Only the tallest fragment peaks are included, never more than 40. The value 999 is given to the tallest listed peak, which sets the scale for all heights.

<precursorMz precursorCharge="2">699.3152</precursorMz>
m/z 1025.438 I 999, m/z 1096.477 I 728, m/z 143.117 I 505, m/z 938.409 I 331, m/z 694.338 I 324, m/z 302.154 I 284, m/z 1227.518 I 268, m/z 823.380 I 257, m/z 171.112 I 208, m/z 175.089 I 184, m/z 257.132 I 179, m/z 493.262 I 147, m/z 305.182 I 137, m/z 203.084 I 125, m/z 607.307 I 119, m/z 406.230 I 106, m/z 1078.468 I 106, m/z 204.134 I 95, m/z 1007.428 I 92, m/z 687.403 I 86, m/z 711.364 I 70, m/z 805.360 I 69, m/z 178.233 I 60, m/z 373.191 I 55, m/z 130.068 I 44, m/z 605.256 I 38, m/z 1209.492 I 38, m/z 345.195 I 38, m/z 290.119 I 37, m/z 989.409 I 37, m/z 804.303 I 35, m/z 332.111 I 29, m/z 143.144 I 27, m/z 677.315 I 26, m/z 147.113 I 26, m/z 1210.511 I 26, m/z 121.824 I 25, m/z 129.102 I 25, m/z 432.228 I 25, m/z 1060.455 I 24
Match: GIMASDESNSTTGK [99%]
Modified residues: none
Chemical formula: C54H92N16O25S
Matched intensity: 88%
Backbone bonds with an ion: 12 of 13
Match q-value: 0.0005
Observed mass: 1396.616 Da
Residues whose order the peaks leave open: G1-I2
Explained peaks:
m/z 1025.438 I 999 "y10", m/z 1096.477 I 728 "y11", m/z 143.117 I 505 "a2", m/z 938.409 I 331 "y9", m/z 694.338 I 324 "y7", m/z 302.154 I 284 "b3", m/z 1227.518 I 268 "y12", m/z 823.380 I 257 "y8", m/z 171.112 I 208 "b2", m/z 175.089 I 184 "internal-MA-28", m/z 257.132 I 179 "?", m/z 493.262 I 147 "y5", m/z 305.182 I 137 "y3", m/z 203.084 I 125 "internal-MA", m/z 607.307 I 119 "y6", m/z 406.230 I 106 "y4", m/z 1078.468 I 106 "y11-18", m/z 204.134 I 95 "y2", m/z 1007.428 I 92 "y10-18", m/z 687.403 I 86 "?", m/z 711.364 I 70 "?", m/z 805.360 I 69 "?", m/z 178.233 I 60 "?", m/z 373.191 I 55 "b4", m/z 130.068 I 44 "?", m/z 605.256 I 38 "y12-18^2+", m/z 1209.492 I 38 "?", m/z 345.195 I 38 "a4", m/z 290.119 I 37 "internal-MAS", m/z 989.409 I 37 "?", m/z 804.303 I 35 "?", m/z 332.111 I 29 "internal-SDE", m/z 143.144 I 27 "?", m/z 677.315 I 26 "y7-17", m/z 147.113 I 26 "y1", m/z 1210.511 I 26 "?", m/z 121.824 I 25 "?", m/z 129.102 I 25 "y1-18", m/z 432.228 I 25 "?", m/z 1060.455 I 24 "?"

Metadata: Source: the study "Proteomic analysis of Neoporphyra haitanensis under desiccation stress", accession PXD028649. The sample is from Pyropia haitanensis. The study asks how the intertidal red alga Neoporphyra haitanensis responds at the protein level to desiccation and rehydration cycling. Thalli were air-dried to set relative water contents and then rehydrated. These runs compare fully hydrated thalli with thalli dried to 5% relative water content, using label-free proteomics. The proteins underwent trypsin digestion. Instrument = Orbitrap Fusion Lumos; fragmentation = HCD.